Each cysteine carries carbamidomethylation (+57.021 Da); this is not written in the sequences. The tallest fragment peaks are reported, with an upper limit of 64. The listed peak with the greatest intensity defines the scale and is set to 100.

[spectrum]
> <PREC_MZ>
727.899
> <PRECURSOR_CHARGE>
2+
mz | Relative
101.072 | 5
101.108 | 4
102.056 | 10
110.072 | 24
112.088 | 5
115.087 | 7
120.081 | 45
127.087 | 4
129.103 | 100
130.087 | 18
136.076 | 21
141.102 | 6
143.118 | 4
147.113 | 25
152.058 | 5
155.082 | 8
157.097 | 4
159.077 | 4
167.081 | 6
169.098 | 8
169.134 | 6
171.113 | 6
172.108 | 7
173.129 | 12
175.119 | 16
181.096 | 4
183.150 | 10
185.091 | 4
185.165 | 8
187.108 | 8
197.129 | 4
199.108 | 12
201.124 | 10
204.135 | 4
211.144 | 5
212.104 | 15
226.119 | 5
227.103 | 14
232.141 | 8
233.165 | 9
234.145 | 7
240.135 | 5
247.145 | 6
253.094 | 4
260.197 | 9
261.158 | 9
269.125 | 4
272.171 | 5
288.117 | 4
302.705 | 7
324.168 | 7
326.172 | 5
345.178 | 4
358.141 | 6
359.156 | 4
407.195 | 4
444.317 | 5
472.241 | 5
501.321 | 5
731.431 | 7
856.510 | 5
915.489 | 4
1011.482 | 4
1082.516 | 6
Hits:
1. KYDAFVASEALIK (secure)
Modifications: none | Formula: C68H107N15O20 | From protein: Large ribosomal subunit protein uL1 (crp-74, Q7RZS0) | Position in protein: 106-118 | Taxon: Neurospora crassa
Labelled peaks:
* 147.11 = y1+ +K
* 260.20 = y2+ +I
* 444.32 = y4+ +AL
* 731.43 = y7+ +ASE
* 407.20 = b3+ +KYD
* 1011.48 = b9+
* 1082.52 = b10+ +A
* 129.10 = y1-H2O+
* 130.09 = y1-NH3+
* 101.11 = a1+
* 288.12 = ASE internal
* 359.16 = ASEA internal
* 102.06 = E immonium
* 120.08 = F immonium
* 136.08 = Y immonium

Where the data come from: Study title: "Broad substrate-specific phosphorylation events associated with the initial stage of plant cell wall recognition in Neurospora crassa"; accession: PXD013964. The origin of the sample is Neurospora crassa. Sample details: strain: FGSC 2489; genotype: wild type; medium: Vogel's salts, pre-grown on 2% sucrose; treatment: D-xylose; dose: 2 mM; time: 2 minute; extract: IMAC phosphopeptide enrichment. The proteins had been digested by trypsin. Source instrument: Q Exactive.